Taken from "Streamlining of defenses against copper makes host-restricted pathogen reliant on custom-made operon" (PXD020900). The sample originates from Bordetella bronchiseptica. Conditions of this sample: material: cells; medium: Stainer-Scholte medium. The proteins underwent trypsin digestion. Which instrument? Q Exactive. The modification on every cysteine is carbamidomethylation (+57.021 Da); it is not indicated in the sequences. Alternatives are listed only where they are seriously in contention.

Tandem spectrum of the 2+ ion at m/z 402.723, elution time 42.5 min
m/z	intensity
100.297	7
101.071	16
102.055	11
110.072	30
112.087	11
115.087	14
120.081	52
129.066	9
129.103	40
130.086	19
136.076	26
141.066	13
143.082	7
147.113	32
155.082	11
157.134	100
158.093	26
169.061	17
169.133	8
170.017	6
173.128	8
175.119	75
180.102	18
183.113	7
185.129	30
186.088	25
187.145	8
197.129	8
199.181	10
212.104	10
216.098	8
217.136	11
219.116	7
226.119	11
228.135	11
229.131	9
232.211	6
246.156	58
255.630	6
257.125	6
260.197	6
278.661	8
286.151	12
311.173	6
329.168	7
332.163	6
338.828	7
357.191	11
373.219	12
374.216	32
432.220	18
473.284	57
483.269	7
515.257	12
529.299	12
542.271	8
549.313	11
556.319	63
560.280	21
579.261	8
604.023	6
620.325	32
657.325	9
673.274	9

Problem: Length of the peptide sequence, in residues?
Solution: It contains 7 residues.

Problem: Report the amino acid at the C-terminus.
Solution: R (arginine).

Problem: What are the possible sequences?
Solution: ALM[+15.9949]VQAR
Confidence: 99%

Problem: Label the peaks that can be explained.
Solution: imm Q 101.071, imm R-NH3 112.087, a2 157.134, y1-NH3 158.093, y1 175.119, b2 185.129, y2-NH3 229.131, y2 246.156, b3 332.163, y3-NH3 357.191, y3 374.216, y4 473.284, b5-NH3 542.271, y5-CH4SO 556.319, y5 620.325